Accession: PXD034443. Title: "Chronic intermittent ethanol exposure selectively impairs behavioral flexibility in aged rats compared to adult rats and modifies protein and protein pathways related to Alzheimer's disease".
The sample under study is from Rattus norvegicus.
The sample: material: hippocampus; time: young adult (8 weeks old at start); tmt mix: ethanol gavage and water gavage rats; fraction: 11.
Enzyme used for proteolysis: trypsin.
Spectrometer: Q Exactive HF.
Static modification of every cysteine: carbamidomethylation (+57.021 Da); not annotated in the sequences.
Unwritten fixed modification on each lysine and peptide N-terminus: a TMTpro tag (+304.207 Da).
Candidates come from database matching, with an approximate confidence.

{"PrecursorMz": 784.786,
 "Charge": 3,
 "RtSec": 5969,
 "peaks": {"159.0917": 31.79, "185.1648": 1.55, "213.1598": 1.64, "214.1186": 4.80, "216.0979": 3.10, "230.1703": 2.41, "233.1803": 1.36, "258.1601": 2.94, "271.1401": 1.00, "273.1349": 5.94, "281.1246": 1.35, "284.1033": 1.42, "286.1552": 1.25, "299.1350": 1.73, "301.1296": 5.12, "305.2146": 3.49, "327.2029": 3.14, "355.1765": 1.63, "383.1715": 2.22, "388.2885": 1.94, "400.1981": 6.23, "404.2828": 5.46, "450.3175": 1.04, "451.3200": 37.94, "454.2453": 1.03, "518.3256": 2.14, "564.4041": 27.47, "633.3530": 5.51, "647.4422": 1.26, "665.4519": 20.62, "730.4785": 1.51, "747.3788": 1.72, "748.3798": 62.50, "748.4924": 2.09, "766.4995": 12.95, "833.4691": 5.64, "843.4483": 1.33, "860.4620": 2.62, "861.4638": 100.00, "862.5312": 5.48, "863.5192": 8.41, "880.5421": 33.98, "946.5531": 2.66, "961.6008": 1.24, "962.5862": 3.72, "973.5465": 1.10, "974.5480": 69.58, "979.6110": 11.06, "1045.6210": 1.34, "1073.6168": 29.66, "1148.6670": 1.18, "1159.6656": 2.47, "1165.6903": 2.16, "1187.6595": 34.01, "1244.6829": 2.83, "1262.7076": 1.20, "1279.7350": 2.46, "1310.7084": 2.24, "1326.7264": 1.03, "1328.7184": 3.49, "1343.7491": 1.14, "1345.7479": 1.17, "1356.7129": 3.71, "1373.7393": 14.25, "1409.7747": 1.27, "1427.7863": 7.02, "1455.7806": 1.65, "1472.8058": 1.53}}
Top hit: VNDDIIVNWVNTTLK (firm, 99%)
Mods: only the fixed ones
Calculated mass: 2351.3346 Da
Matched intensity: 93%
Bond coverage: 14 of 14
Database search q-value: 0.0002
Precursor neutral mass: 2351.336 Da
Assignments:
m/z 159.09: imm W
m/z 185.16: int. IV-CO
m/z 213.16: int. IV
m/z 214.12: int. VN
m/z 216.10: int. NT
m/z 258.16: int. WV-CO
m/z 273.13: int. NW-CO
m/z 286.16: int. WV
m/z 301.13: int. NW
m/z 305.21: whole tag
m/z 327.20: int. IVN
m/z 400.20: int. VNW
m/z 404.28: b1
m/z 451.32: y1
m/z 518.33: b2
m/z 564.40: y2
m/z 633.35: b3
m/z 647.44: y3-H2O
m/z 665.45: y3
m/z 748.38: b4
m/z 748.49: y4-H2O
m/z 766.50: y4
m/z 833.47: a5
m/z 843.45: b5-H2O
m/z 861.46: b5
m/z 862.53: y5-H2O
m/z 863.52: y5-NH3
m/z 880.54: y5
m/z 946.55: a6
m/z 961.60: y6-H2O
m/z 962.59: y6-NH3
m/z 974.55: b6
m/z 979.61: y6
m/z 1045.62: a7
m/z 1073.62: b7
m/z 1148.67: y7-NH3
m/z 1159.67: a8
m/z 1165.69: y7
m/z 1187.66: b8
m/z 1262.71: y8-NH3
m/z 1279.74: y8
m/z 1345.75: a9
m/z 1356.71: b9-NH3
m/z 1373.74: b9
m/z 1455.78: b10-NH3
m/z 1472.81: b10